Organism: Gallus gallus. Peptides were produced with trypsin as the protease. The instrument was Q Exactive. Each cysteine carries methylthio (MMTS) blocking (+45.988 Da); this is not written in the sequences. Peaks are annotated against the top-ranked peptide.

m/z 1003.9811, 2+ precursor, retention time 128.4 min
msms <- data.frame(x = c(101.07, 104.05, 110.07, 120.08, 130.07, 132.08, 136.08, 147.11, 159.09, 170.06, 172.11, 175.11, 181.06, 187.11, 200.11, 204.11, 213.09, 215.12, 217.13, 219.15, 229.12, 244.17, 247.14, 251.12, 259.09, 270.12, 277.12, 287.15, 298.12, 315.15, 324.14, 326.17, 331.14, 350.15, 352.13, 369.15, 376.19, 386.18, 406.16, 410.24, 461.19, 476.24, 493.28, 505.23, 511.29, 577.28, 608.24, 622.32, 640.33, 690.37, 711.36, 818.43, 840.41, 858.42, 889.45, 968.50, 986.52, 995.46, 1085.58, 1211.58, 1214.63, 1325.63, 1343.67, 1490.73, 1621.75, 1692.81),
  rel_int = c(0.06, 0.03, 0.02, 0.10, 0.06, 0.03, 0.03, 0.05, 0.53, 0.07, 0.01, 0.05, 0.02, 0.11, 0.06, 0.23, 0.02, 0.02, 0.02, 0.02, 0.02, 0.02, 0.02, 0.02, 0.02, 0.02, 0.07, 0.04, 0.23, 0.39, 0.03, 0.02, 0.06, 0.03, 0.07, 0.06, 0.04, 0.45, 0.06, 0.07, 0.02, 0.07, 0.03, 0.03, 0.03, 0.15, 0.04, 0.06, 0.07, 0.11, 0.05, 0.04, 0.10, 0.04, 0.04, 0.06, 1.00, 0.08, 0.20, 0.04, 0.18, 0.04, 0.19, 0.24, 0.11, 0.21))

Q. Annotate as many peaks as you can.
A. y1 = 147.11, y4 = 476.24, y5 = 577.28, y6 = 690.37, y7 = 818.43, y9 = 986.52, y10 = 1085.58, y11 = 1214.63, y12 = 1343.67, y13 = 1490.73, y15 = 1692.81, b2 = 315.15, b3 = 386.18, y9-H2O = 968.50, b2-NH3 = 298.12, b3-NH3 = 369.15, a2 = 287.15, prec-NH3^2 = 995.46, int(EV) = 229.12, int(EE) = 259.09, int(FE) = 277.12, int(EVP) = 326.17, int(QAM) = 331.14, int(AMF) = 350.15, int(FEE) = 406.16, int(PAQL) = 410.24, int(FEEV) = 505.23, int(PAQLT) = 511.29, int(PAQLTE) = 640.33, imm(Q) = 101.07, imm(M) = 104.05, imm(F) = 120.08, imm(W) = 159.09

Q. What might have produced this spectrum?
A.
#1 WQAMFEEVPAQLTEAEK	99%

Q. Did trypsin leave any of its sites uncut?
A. No missed sites.

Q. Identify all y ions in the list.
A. y1, y4, y5, y6, y7, y9, y10, y11, y12, y13 and y15.

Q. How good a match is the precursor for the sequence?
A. Taking 1003.9800 as the calculated m/z, the error equals +1.1 ppm.

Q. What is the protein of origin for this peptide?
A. Bifunctional purine biosynthesis protein ATIC (ATIC, P31335), residues 509 to 525 (other genes whose proteins hold it: 1).